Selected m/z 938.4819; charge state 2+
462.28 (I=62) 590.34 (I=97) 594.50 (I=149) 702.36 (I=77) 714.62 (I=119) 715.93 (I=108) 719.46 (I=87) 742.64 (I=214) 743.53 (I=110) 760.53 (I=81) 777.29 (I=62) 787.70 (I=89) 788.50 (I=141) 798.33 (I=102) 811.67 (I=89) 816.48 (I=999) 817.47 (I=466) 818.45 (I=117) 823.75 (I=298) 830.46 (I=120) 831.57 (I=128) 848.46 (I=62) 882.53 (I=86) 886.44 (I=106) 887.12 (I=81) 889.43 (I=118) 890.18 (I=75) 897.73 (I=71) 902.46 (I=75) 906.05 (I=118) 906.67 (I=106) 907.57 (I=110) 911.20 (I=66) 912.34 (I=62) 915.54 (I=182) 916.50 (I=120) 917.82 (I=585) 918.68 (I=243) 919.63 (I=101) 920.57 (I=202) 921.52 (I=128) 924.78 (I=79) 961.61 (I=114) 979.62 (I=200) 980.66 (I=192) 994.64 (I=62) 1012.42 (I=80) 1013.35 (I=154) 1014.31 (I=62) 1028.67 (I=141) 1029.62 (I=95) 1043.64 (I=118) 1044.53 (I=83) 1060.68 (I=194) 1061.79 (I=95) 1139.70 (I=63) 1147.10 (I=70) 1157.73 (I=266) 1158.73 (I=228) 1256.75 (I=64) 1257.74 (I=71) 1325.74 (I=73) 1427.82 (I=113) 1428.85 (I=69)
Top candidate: VMAFGNVELVPEKGEEK
Probability correct: 99%
Modifications: none | Cleavages seen: 8 of 16 | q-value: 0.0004 | Taxon: Chlamydomonas reinhardtii | Observed mass: 1874.949 Da | Residues whose order the peaks leave open: V1-M2, A3-F4, G5-N6, V7-E8, P11-E12, G14-K17
Ions assigned: 462.28 (y4); 590.34 (y5); 714.62 (y13 2+); 719.46 (y6 or b7); 816.48 (y7); 817.47 (y7 M+1); 823.75 (y15 2+); 830.46 (b8-H2O); 848.46 (b8); 915.54 (y8); 916.50 (y8 M+1); 961.61 (b9); 1028.67 (y9); 1029.62 (y9 M+1); 1043.64 (b10-NH3); 1044.53 (b10-NH3 M+1); 1060.68 (b10); 1061.79 (b10 M+1); 1157.73 (y10 or b11); 1256.75 (y11); 1427.82 (y13); 1428.85 (y13 M+1)

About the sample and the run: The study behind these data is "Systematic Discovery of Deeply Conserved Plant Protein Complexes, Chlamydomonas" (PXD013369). The sample was prepared from Chlamydomonas reinhardtii. Sample conditions: run type: fraction series; strain: UTEX 2337 (cell wall-less); material: whole cells; extract: nuclear extract (CelLytic PN kit); method: size exclusion fractionation (BioSep-SEC-s4000), Orbitrap Fusion; fraction: 27. Cleaved with trypsin. MS2 resolution: low (0.5 m/z tolerance).